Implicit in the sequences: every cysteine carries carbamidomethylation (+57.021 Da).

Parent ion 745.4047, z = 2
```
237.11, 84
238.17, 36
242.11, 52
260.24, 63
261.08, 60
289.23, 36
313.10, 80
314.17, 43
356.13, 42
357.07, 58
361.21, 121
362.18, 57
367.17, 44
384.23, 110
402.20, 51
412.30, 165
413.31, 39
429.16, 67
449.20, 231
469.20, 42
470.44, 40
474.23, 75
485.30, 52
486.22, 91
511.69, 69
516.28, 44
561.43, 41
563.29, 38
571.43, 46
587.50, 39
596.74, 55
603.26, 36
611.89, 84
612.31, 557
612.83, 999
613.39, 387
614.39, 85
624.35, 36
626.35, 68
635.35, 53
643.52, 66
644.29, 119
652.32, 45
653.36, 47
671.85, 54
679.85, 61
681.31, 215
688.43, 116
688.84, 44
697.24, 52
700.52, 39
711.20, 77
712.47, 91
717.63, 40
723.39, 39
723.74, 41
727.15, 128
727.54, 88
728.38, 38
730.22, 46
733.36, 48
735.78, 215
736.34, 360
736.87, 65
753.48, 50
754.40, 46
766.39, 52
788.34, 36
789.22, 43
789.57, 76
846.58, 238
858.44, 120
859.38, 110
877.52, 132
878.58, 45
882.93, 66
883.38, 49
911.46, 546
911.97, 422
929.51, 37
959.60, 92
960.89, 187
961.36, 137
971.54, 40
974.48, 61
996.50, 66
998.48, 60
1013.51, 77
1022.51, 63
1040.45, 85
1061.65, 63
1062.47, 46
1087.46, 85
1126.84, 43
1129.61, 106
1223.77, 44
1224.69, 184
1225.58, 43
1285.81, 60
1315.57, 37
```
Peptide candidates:
#1 LAEDSQGTTLLTIK (prob. 0.90)
Modified residues: none
Formula: C64H112N16O24
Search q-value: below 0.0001
Protein match: Uncharacterized protein (AB1Y20_012737, A0AB34ILH2)
Position in protein: 1827-1840
Taxon: Prymnesium parvum
Observed mass: 1488.795 Da
Order not fixed by the main ion series: L1-A2, E3-D4, I13-K14
Peak assignments: 260.24 (y2) | 361.21 (y3) | 587.50 (y5) | 688.43 (y6) | 789.57 (y7) | 846.58 (y8) | 1061.65 (y10) | 653.36 (y12(2+)) | 429.16 (b4) | 516.28 (b5) | 644.29 (b6) | 1129.61 (b11) | 626.35 (b6-H2O) | 998.48 (b10-H2O) | 736.34 (precursor-H2O(2+)) | 1062.47 (y10 13C)

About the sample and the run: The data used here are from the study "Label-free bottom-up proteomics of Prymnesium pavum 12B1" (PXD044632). Sample source (organism): Prymnesium parvum. Sample details: strain: 12B1; material: lyophilized cell pellet; extract: tryptic peptides (urea/SDS lysate). Digest: trypsin. How were the spectra acquired? On Orbitrap Fusion, using CID. Expect fragment mass errors of up to 0.5 m/z.